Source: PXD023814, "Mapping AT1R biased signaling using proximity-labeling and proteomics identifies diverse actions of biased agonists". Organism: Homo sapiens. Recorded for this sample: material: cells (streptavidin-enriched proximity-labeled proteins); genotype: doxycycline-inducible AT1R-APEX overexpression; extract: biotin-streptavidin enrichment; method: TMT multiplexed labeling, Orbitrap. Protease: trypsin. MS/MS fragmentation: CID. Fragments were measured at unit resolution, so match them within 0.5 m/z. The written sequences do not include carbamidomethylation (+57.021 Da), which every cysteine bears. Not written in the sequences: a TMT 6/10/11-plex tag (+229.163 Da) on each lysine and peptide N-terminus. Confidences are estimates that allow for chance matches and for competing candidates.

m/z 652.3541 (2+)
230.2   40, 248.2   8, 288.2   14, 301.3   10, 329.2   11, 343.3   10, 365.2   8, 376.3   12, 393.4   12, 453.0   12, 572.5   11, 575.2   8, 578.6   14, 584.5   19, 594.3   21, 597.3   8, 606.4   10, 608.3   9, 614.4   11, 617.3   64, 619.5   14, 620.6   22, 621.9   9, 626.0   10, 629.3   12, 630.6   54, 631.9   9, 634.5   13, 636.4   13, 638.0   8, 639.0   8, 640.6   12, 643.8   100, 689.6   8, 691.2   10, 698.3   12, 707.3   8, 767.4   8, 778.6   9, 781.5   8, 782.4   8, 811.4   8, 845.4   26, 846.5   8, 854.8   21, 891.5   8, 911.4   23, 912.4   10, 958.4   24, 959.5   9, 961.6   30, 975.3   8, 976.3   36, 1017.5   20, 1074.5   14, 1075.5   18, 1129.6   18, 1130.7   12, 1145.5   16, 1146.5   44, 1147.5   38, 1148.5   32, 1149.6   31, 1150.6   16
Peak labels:
230.2: y4^2
606.4: y5
707.3: y6
911.4: y8
393.4: b1
597.3: b3
698.3: b4
845.4: b5
958.4: b6
1129.6: b8
365.2: a1
643.8: parent-18^2
846.5: b5 13C
912.4: y8 13C
959.5: b6 13C
1130.7: b8 13C
Ranking: {"YGFTFLGNR": "confident, 99%"}
Modifications: only the fixed ones; Elemental formula: C59[13C]4H91N14[15N]O15; Calculated monoisotopic mass: 1302.6924 Da; Precursor error: +1.0 ppm; Bond coverage: 6 of 8; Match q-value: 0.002; Protein's organism: Homo sapiens; Order not fixed by the main ion series: G2-F3, G7-N8